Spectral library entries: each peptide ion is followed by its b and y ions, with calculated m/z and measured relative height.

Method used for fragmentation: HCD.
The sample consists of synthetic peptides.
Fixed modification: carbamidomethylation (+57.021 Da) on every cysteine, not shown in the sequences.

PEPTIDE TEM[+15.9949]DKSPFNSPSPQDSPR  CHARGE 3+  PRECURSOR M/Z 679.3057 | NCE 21
231.098 29 b2+
272.172 3 y2+
350.175 33 y6++
359.204 8 y3+
378.133 4 b3+
393.691 2 y7++
403.173 4 b7++
442.217 100 y8++
474.231 4 y4+
476.708 8 b8++
485.733 29 y9++
493.160 4 b4+
533.729 25 b9++
542.755 11 y10++
577.245 69 b10++
602.289 2 y5+
616.289 1 y11++
621.255 4 b5+
625.772 5 b11++
664.815 9 y12++
669.288 22 b12++
699.342 42 y6+
708.287 10 b6+
772.379 3 y14++
781.843 1 b14++
786.374 19 y7+
805.340 1 b7+
829.892 8 y15++
839.357 4 b15++
882.873 2 b16++
883.427 95 y8+
903.410 49 y16++
952.408 12 b8+
967.931 1 y17++
970.459 19 y9+
1066.451 12 b9+
1084.502 8 y10+
1153.483 26 b10+
1231.570 1 y11+
1337.568 5 b12+

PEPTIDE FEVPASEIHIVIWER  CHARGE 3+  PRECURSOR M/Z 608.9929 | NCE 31
175.119 10 y1+
277.118 100 b2+
304.162 3 y2+
376.187 6 b3+
476.772 9 y7++
490.241 8 y3+
533.314 2 y8++
562.293 1 b10++
597.835 1 y9++
603.325 13 y4+
641.351 8 y10++
676.870 8 y11++
702.393 49 y5+
725.396 62 y12++
774.930 11 y13++
815.477 28 y6+
952.536 34 y7+
1065.620 7 y8+
1194.663 2 y9+
1281.695 4 y10+
1352.732 3 y11+
1449.785 1 y12+

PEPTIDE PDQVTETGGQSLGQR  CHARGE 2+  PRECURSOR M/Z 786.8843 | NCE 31
175.119 9 y1+
213.087 19 b2+
303.178 3 y2+
341.146 100 b3+
360.199 18 y3+
440.214 39 b4+
473.283 6 y4+
541.262 10 b5+
560.315 13 y5+
670.304 8 b6+
680.844 4 y13++
688.374 4 y6+
745.395 15 y7+
771.352 5 b7+
802.417 51 y8+
828.373 2 b8+
903.464 64 y9+
1032.507 42 y10+
1133.555 99 y11+
1232.623 26 y12+
1360.682 6 y13+
1475.708 8 y14+

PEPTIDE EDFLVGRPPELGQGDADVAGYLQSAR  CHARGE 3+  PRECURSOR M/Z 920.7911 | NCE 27
175.119 4 y1+
245.077 22 b2+
246.156 2 y2+
333.188 11 y3+
392.145 47 b3+
457.740 1 b8++
461.247 14 y4+
482.764 1 y9++
505.229 25 b4+
540.278 1 y10++
574.331 19 y5+
604.298 14 b5+
655.841 1 b12++
661.319 1 b6+
661.820 1 y13++
719.870 3 b13++
725.850 2 y14++
737.394 13 y6+
748.381 3 b14++
754.360 3 y15++
794.416 73 y7+
805.894 2 b15++
810.902 2 y16++
817.420 49 b7+
841.413 5 b16++
865.453 81 y8+
875.424 1 y17++
898.926 8 b17++
914.473 2 b8+
923.950 2 y18++
948.460 9 b18++
964.521 22 y9+
972.477 39 y19++
983.979 5 b19++
1012.490 3 b20++
1050.527 6 y20++
1079.038 73 y21++
1079.548 100 y10+
1094.021 1 b21++
1128.572 43 y22++
1140.568 7 b10+
1150.563 13 b22++
1150.585 13 y11+
1185.114 12 y23++
1253.652 9 b11+
1258.648 3 y24++
1265.612 6 y12+
1293.627 5 b25++
1310.674 4 b12+
1322.634 11 y13+
1438.733 4 b13+
1450.692 1 y14+
1495.754 1 b14+
1507.714 3 y15+
1610.781 1 b15+
1796.845 1 b17+

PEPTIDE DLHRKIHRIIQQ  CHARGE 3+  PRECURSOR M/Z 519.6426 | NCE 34
147.076 86 y1+
229.118 5 b2+
275.135 5 y2+
325.690 8 b5++
366.177 5 b3+
382.232 16 b6++
388.219 2 y3+
397.735 7 y6++
450.762 11 b7++
522.278 3 b4+
528.812 24 b8++
585.354 24 b9++
596.375 11 y9++
641.896 54 b10++
657.404 12 y5+
664.905 45 y10++
705.926 100 b11++
763.457 3 b6+
794.463 17 y6+

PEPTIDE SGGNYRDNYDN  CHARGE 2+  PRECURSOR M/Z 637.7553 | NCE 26
133.061 87 y1+
145.061 18 b2+
202.082 13 b3+
248.088 66 y2+
316.125 14 b4+
411.151 12 y3+
432.683 6 b8++
479.188 6 b5+
514.215 12 b9++
525.194 1 y4+
565.729 6 y9++
571.729 57 b10++
594.239 4 y10++
635.290 13 b6+
640.221 2 y5+
750.317 12 b7+
796.322 19 y6+
864.359 49 b8+
959.385 20 y7+
1027.423 86 b9+
1073.428 8 y8+
1130.450 9 y9+
1142.450 100 b10+
1187.471 2 y10+

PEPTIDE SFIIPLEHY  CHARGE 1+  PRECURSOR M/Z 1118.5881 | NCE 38
182.081 1 y1+
235.108 100 b2+
319.140 80 y2+
348.192 34 b3+
448.183 13 y3+
461.276 1 b4+
558.329 2 b5+
561.267 5 y4+
658.320 28 y5+
771.404 1 y6+

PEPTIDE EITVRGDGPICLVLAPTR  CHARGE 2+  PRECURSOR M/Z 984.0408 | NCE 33
175.119 14 y1+
243.134 4 b2+
344.182 7 b3+
373.219 17 y3+
444.257 14 y4+
557.341 9 y5+
599.351 15 b5+
599.798 7 b11++
656.340 5 b12++
656.358 5 y12++
705.874 4 b13++
762.919 4 y14++
769.493 4 y7+
771.400 100 b7+
812.454 4 y15++
828.421 4 b8+
862.977 4 y16++
919.519 33 y17++
929.524 9 y8+
1038.558 4 b10+
1139.661 8 y10+
1196.682 90 y11+
1311.673 8 b12+
1311.709 8 y12+
1368.730 22 y13+
1410.741 5 b13+
1523.825 4 b14+
1524.832 3 y14+
1594.862 5 b15+